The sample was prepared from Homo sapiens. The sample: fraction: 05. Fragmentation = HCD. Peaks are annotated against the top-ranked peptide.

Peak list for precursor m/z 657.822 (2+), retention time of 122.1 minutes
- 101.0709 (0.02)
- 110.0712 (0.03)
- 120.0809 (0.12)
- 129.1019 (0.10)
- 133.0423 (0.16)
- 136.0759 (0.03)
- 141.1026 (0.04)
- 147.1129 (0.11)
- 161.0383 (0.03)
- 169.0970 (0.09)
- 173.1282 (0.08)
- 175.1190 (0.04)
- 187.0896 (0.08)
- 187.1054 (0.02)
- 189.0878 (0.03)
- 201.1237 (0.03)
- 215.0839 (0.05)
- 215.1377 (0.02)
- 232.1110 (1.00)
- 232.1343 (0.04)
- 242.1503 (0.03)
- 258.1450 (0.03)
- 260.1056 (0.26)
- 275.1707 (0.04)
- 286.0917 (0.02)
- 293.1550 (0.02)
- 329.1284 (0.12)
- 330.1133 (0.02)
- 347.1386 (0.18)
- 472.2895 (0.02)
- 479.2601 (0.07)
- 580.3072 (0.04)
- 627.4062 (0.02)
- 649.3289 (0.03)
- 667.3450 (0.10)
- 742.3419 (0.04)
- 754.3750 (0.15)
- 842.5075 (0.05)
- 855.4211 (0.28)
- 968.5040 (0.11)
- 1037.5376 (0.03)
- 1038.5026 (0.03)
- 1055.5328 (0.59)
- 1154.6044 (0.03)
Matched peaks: 147.1129 -> y1; 275.1707 -> y2; 479.2601 -> y4; 580.3072 -> y5; 667.3450 -> y6; 754.3750 -> y7; 855.4211 -> y8; 968.5040 -> y9; 1055.5328 -> y10; 1154.6044 -> y11; 260.1056 -> b2; 347.1386 -> b3; 129.1019 -> y1-H2O; 258.1450 -> y2-NH3; 649.3289 -> y6-H2O; 1038.5026 -> y10-NH3; 329.1284 -> b3-H2O; 133.0423 -> a1; 232.1110 -> a2; 173.1282 -> int. SL-CO; 189.0878 -> int. TS; 201.1237 -> int. SL; 215.1377 -> int. LT; 101.0709 -> imm(Q); 120.0809 -> imm(F)
Candidates:
#1 C(cam)VSLTSSTGFQK - 99%
Modifications: carbamidomethylation on C1
Chemical formula: C55H91N15O20S
Matched intensity: 84%
Cleavages seen: 10 of 11
Measured neutral mass: 1313.629 Da
Stretches of unproven order: G9-F10